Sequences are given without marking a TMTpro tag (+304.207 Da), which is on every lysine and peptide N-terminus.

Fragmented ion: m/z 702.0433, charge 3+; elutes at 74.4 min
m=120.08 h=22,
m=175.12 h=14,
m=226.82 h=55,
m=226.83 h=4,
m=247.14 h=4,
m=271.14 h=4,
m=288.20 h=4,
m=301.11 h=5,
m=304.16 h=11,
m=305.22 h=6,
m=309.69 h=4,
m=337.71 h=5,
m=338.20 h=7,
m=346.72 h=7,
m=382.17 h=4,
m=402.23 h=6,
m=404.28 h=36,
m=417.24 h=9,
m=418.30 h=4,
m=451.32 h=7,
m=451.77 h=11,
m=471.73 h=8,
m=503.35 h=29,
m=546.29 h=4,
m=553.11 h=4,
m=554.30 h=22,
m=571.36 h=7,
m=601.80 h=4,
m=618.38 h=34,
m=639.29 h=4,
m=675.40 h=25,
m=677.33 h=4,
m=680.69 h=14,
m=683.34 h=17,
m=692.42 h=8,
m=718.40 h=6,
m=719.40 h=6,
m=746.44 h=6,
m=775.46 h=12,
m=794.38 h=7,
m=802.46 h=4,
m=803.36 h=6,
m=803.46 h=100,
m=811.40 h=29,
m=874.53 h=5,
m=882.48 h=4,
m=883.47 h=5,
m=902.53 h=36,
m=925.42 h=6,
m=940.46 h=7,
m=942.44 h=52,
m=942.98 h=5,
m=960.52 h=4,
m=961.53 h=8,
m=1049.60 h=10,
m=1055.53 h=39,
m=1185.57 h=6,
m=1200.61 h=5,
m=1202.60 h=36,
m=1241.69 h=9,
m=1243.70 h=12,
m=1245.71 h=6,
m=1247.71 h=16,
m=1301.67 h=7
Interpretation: VVDGQVFLMQEHLER [confident, 99%]
Formula: C87[13C]7H151N23[15N]2O27S
Precursor mass error: -1.3 ppm
Bond coverage: 14 of 14
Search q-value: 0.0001
Protein match: Peptidase (B9G79_10305, A0A1Z3N8Y4)
Neutral mass: 2103.108 Da
Annotation: 120.08 is imm F, 175.12 is y1, 247.14 is internal VF, 301.11 is internal DGQ, 304.16 is y2, 305.22 is tag ion, 404.28 is b1, 417.24 is y3, 471.73 is y7 2+, 503.35 is b2, 554.30 is y4, 601.80 is y9 2+, 618.38 is b3, 675.40 is b4, 683.34 is y5, 775.46 is a5, 794.38 is y6-NH3, 803.46 is b5, 811.40 is y6, 874.53 is a6, 902.53 is b6, 925.42 is y7-NH3, 942.44 is y7, 1049.60 is b7, 1055.53 is y8, 1185.57 is y9-NH3, 1202.60 is y9, 1301.67 is y10

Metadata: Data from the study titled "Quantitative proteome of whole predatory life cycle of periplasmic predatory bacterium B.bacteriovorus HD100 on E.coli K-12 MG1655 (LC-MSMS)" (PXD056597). The sample was obtained from Bdellovibrio bacteriovorus HD100. The sample: strain: HD100 and K-12 MG1655; material: cell pellet; genotype: wild type; medium: Ca/HEPES buffer. For digestion, trypsin was used. Mass spectrometer: Orbitrap Fusion Lumos.